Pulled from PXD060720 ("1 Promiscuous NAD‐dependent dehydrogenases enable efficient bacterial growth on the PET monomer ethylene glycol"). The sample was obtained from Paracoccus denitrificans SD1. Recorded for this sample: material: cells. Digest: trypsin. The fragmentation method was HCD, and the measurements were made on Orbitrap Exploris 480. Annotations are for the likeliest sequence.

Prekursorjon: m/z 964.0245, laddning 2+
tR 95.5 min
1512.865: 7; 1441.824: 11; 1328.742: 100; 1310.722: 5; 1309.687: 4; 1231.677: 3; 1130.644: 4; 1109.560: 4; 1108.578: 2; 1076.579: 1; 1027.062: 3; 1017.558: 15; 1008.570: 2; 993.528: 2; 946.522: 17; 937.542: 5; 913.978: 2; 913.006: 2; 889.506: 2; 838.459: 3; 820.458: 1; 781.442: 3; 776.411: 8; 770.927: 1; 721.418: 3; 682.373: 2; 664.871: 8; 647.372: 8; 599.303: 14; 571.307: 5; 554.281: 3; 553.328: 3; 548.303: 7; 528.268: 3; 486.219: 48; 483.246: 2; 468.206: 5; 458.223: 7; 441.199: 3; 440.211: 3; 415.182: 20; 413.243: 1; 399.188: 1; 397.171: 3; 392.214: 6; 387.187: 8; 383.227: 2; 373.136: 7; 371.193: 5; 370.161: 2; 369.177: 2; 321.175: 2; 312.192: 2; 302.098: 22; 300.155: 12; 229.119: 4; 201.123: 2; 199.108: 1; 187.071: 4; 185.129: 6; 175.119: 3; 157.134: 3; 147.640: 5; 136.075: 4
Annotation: {"y3": 321.18, "y4": 392.21, "y6": 548.30, "y7": 647.37, "y8": 776.41, "y9": 889.51, "y10": 946.52, "y11": 1017.56, "y12": 1130.64, "y13": 1231.68, "y14": 1328.74, "y14++": 664.87, "y15": 1441.82, "y15++": 721.42, "y16": 1512.87, "b2": 187.07, "b3": 302.10, "b4": 415.18, "b5": 486.22, "b6": 599.30, "y14-H2O": 1310.72, "b4-H2O": 397.17, "b5-H2O": 468.21, "a4": 387.19, "a5": 458.22, "a6": 571.31, "internal IA-CO": 157.13, "internal IA": 185.13, "internal PT": 199.11, "internal DI-CO": 201.12, "internal DI": 229.12, "internal ADI": 300.16, "internal LPT": 312.19, "internal ADIA": 371.19, "internal ALPT": 383.23}
Assignment: DADIALPTLAGIEVGVASSK
ID confidence: 99%
Also possible: none in contention
PTMs: none; Chemical formula: C84H143N21O30; Calculated monoisotopic mass: 1926.0310 Da; Source protein: Glutamine--fructose-6-phosphate aminotransferase [isomerizing] (glmS, A1AZN7); Location: 379-398; Order not shown by the fragments: D1-A2, G15-V16, S18-K20